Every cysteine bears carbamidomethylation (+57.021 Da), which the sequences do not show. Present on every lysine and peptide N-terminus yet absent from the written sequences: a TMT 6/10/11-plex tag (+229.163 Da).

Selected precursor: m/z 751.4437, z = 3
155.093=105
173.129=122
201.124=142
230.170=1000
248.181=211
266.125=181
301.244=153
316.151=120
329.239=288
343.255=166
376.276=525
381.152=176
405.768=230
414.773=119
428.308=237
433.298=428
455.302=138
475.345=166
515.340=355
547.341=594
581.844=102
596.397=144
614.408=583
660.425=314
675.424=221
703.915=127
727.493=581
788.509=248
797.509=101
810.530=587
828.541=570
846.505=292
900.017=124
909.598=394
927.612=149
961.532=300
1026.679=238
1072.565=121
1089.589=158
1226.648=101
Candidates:
  VVSVLTVVHQDWLNGK, firm
Molecular formula: C98[13C]8H172N24[15N]2O27; Matched intensity: 81%; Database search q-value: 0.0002; Organism: Homo sapiens
Ion assignments:
| m/z | ion |
|---|---|
| 376.276 | y1 |
| 433.298 | y2 |
| 547.341 | y3 |
| 660.425 | y4 |
| 846.505 | y5 |
| 961.532 | y6 |
| 1089.589 | y7 |
| 1226.648 | y8 |
| 329.239 | b1 |
| 428.308 | b2 |
| 515.340 | b3 |
| 614.408 | b4 |
| 727.493 | b5 |
| 828.541 | b6 |
| 927.612 | b7 |
| 1026.679 | b8 |
| 703.915 | b11^2+ |
| 1072.565 | y7-NH3 |
| 596.397 | b4-H2O |
| 810.530 | b6-H2O |
| 909.598 | b7-H2O |
| 301.244 | a1 |
| 173.129 | int. TV-CO |
| 201.124 | int. TV |
| 266.125 | int. HQ |
| 381.152 | int. HQD |
| 230.170 | tag ion |

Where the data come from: Source organism: Homo sapiens. Cryo-pulverized tissue lysed in 8 M urea, reduced, alkylated, LysC/trypsin digested, TMT 10-plex labelled, high-pH reversed-phase fractionated (24 fractions), nanoLC C18 50 cm, 180 min gradient, Q Exactive DDA HCD. Sample details: material: lung tissue; clinical group: never-smoker lung adenocarcinoma without EGFR or ALK alteration; extract: tryptic peptides, high-pH reversed-phase fraction, global proteome; fraction: 3. Enzymatic digestion was performed using trypsin. Acquired on Q Exactive with HCD.